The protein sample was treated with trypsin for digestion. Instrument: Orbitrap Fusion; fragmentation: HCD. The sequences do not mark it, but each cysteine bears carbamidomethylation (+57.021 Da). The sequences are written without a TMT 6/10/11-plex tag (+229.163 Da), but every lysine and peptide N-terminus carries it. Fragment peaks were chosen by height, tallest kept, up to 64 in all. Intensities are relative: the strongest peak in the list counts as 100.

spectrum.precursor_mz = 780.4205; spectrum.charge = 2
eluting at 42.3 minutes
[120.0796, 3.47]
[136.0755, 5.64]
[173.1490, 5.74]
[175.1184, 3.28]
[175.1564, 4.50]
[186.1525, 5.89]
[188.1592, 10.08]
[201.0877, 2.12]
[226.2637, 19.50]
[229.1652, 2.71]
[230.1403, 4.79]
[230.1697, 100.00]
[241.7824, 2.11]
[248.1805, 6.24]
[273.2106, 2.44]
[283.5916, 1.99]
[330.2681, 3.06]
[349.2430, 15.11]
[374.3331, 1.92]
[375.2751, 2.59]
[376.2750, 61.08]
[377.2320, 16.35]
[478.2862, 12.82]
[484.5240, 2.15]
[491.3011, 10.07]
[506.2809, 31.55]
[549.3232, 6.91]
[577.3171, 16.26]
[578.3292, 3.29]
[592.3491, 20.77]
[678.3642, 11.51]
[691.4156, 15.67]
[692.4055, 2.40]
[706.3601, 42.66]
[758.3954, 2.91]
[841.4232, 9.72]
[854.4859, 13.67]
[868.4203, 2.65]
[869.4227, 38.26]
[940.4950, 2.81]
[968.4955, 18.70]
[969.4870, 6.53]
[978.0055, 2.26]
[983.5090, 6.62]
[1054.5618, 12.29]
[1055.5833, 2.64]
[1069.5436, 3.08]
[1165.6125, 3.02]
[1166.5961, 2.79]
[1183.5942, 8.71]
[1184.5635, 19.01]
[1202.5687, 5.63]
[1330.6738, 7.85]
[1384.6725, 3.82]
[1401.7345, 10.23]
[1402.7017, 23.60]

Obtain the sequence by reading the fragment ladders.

The precursor sits at m/z 780.4205 with charge 2+, so the neutral mass is 1558.826 Da.

The y series goes from the C-terminus, and its starting value is water plus a proton (19.018):
y1 376.2750: +357.2572 = K(+229.16)
y2 491.3011: +115.0261 = D
y3 592.3491: +101.0480 = T
y4 691.4156: +99.0665 = V
y5 854.4859: +163.0703 = Y
y7 1054.5618: +200.0759 = a gap (could be A + E, in either order)
y8 1183.5942: +129.0324 = E
How far from the last y ion to MH+? 376.24 = F with the terminal +229.16

The b ladder begins at 1.007 (a proton) and is read from the N-terminus:
b2 506.2809: +505.2736 = a gap (could be E + F, after taking off the terminal +229.16, in either order)
b3 577.3171: +71.0362 = A
b4 706.3601: +129.0430 = E
b5 869.4227: +163.0626 = Y
b6 968.4955: +99.0728 = V
b7 1069.5436: +101.0481 = T
b8 1184.5635: +115.0199 = D
Last b ion to whole peptide (MH+, less water): 357.26 = K(+229.16)

FEAEYVTDK is the matched peptide, and its calculated mass is 1558.828 Da.

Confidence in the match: firm, 99%
Ions assigned:
120.08  F immonium
136.08  Y immonium
201.09  internal EA
230.17  whole tag
349.24  a1
376.28  y1
478.29  a2
491.30  y2
506.28  b2
549.32  a3
577.32  b3
592.35  y3
678.36  a4
691.42  y4
706.36  b4
841.42  a5
854.49  y5
869.42  b5
940.50  a6
968.50  b6
1054.56  y7
1069.54  b7
1183.59  y8
1184.56  b8